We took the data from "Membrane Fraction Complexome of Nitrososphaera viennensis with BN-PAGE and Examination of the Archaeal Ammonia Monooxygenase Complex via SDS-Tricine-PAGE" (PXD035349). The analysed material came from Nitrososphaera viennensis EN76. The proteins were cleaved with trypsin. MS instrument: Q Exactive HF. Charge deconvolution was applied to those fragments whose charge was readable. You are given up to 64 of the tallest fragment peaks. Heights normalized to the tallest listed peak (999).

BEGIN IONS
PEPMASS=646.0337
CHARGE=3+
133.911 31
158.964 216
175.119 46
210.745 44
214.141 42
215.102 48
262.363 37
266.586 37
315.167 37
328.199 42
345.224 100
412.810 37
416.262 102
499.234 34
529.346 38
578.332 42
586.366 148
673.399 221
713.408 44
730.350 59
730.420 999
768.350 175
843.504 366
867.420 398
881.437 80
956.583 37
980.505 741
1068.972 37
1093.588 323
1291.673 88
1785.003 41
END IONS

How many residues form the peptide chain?
Its length is 19 residues.

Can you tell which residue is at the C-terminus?
Residue: arginine (R).

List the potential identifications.
VDTISHDVLIIGSGLAGLR
Confidence in the match: secure

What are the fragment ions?
730.420: y8 | 980.505: b9 | 867.420: b8 | 843.504: y9 | 1093.588: b10 | 673.399: y7 | 768.350: b7 | 586.366: y6 | 416.262: y4 | 345.224: y3 | 215.102: b2 | 175.119: y1 | 328.199: y3-NH3 | 529.346: y5 | 956.583: y10 | 315.167: int IGSG

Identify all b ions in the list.
b2, b7, b8, b9 and b10.

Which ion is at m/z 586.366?
At m/z 586.366 the ion is y6, which denotes the last 6 residues (GLAGLR), charge 1+.

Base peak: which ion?
m/z 730.420 is labelled y8, which refers to the last 8 residues (GSGLAGLR), charge 1+.

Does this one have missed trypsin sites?
None present.